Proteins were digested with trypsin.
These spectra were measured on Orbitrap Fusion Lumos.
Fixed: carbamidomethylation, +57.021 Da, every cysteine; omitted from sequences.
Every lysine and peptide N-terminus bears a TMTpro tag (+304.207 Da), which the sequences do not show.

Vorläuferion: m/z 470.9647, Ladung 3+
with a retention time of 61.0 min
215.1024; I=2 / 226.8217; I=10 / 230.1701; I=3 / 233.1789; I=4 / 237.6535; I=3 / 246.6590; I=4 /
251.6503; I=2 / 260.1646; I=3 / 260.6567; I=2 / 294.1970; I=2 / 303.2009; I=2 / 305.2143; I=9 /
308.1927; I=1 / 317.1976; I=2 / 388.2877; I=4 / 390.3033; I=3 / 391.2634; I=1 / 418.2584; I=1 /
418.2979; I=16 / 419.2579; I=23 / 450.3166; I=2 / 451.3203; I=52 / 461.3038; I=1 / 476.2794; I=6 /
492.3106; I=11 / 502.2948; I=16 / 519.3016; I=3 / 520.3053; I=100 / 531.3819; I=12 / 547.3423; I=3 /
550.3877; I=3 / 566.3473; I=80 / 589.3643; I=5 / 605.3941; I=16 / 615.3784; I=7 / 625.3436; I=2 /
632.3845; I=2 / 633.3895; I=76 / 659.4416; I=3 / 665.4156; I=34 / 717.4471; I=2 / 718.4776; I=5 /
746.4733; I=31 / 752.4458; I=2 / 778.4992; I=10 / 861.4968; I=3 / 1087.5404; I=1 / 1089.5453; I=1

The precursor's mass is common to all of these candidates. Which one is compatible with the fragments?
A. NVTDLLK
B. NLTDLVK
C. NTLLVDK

C, which is NTLLVDK. Matched b and y ions: 2 for A, 6 for B and 8 for C.

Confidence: very strong, 99%
Interpreted peaks: 215.10 int. VD | 305.21 intact tag | 391.26 a1 | 419.26 b1 | 451.32 y1 | 492.31 a2 | 502.29 b2-H2O | 520.31 b2 | 566.35 y2 | 605.39 a3 | 615.38 b3-H2O | 633.39 b3 | 665.42 y3 | 718.48 a4 | 746.47 b4 | 778.50 y4